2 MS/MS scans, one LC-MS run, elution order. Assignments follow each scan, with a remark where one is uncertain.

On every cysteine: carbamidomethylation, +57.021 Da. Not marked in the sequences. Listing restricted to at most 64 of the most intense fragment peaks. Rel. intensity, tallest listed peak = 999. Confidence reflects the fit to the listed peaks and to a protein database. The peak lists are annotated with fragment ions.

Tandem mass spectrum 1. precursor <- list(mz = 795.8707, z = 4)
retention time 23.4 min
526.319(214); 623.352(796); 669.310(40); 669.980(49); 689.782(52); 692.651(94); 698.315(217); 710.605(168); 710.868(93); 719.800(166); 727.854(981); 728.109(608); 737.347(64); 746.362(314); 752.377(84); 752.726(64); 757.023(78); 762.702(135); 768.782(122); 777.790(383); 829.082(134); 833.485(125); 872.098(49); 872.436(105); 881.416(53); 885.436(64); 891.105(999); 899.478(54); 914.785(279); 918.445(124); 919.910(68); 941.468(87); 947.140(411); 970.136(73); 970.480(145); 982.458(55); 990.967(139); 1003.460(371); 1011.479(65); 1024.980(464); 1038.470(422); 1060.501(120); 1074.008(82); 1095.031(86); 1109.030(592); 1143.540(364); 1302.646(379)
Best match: unidentified

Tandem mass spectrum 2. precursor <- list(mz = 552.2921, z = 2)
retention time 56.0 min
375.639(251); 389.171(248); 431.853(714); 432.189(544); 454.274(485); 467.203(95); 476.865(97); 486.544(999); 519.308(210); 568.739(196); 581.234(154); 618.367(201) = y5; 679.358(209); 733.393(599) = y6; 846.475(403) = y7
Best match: (ac)-SGALDVLQMK
Certainty: 90%
Calculated mass: 1102.5692 Da; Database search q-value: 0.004

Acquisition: Organism: Homo sapiens. This study builds and validates an enrichment method, Response Marker Enrichment Analysis, for inferring the effects of drugs on cancer cells from proteomics data. In this phosphoproteomics set, three acute myeloid leukaemia cell lines (P31/FUJ, MV4-11, HL-60) were treated with cytarabine for 2, 6 or 24 hours or left as controls, in triplicate, to build compound activity marker signatures. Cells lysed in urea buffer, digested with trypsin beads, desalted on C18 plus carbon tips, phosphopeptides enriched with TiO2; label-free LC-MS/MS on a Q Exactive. Conditions of this sample: strain: P31/FUJ; material: acute myeloid leukaemia cell line cells; health: acute myeloid leukaemia; extract: phosphopeptide enrichment (TiO2). The proteins had been digested by trypsin. Measured on Q Exactive.